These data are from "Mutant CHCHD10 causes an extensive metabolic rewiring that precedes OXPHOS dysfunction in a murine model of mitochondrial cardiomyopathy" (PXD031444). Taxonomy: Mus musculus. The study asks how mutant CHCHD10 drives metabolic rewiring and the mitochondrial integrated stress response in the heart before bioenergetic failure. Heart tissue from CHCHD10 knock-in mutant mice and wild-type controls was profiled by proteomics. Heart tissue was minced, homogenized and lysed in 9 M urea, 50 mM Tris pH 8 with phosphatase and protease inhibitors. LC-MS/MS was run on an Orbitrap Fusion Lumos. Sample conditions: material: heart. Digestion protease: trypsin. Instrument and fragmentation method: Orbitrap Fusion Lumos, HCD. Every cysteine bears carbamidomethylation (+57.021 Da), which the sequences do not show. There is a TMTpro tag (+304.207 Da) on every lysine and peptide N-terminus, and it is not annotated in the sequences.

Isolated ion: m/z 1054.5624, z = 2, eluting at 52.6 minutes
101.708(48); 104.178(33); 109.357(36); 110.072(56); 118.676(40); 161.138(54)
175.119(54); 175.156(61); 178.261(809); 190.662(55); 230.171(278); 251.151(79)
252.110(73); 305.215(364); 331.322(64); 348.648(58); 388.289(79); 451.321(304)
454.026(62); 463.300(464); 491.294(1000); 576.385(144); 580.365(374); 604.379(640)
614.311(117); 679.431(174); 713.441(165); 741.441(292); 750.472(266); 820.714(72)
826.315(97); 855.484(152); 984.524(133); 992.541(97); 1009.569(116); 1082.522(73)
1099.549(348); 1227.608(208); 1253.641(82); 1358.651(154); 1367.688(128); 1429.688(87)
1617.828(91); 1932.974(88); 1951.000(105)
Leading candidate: WLHNEDQMAVEK
Certainty: 99%
Modified residues: only the fixed ones
Molecular formula: C81[13C]14H148N20[15N]4O27S
Calculated mass: 2107.1018 Da
Precursor mass error: +4.0 ppm
Matched intensity: 75%
Backbone bonds with an ion: 11 of 11
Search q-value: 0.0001
Taxon: Mus musculus
Observed mass: 2107.110 Da
Residues whose order the peaks leave open: none
Annotated peaks:
* 451.321 = y_1
* 580.365 = y_2
* 679.431 = y_3
* 750.472 = y_4
* 1009.569 = y_6
* 1253.641 = y_8
* 1367.688 = y_9
* 1617.828 = y_11
* 491.294 = b_1
* 604.379 = b_2
* 741.441 = b_3
* 855.484 = b_4
* 984.524 = b_5
* 1099.549 = b_6
* 1227.608 = b_7
* 614.311 = b_7^2
* 1358.651 = b_8
* 1429.688 = b_9
* 992.541 = y_6-NH3
* 1082.522 = b_6-NH3
* 463.300 = a_1
* 576.385 = a_2
* 713.441 = a_3
* 251.151 = internal-LH
* 252.110 = internal-HN
* 110.072 = immonium H
* 305.215 = intact tag